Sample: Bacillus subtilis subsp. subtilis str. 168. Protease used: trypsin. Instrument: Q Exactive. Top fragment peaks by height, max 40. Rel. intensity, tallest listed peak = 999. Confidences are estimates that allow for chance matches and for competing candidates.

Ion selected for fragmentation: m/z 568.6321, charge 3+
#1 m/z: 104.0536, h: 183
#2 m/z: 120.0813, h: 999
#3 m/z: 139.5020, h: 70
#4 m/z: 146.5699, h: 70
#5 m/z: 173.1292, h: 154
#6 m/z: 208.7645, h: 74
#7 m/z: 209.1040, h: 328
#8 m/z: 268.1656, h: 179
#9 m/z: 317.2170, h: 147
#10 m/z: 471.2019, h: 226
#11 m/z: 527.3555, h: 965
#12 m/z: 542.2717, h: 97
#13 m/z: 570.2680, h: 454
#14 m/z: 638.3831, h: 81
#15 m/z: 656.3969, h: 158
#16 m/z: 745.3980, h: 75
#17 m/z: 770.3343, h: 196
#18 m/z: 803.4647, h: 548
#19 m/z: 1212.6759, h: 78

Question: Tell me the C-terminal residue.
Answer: That is lysine (K).

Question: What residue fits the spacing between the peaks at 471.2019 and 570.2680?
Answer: Gap of 99.0661 observed, consistent with residue mass 99.0684 for valine (V).

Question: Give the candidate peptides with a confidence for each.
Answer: AHFDVMSIFEPLGIK - 0.99

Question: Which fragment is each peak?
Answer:
Imm-F: 120.0813
y5: 527.3555
y7: 803.4647
b5: 570.2680
b2: 209.1040
b4: 471.2019
b7-18: 770.3343
Imm-M: 104.0536
int(PLG): 268.1656
y6: 656.3969
y3: 317.2170
a5: 542.2717
y6-18: 638.3831

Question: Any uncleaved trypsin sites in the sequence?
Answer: Zero missed sites.

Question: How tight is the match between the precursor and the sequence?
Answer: From the calculated m/z, 568.6324, an error of -0.5 ppm follows.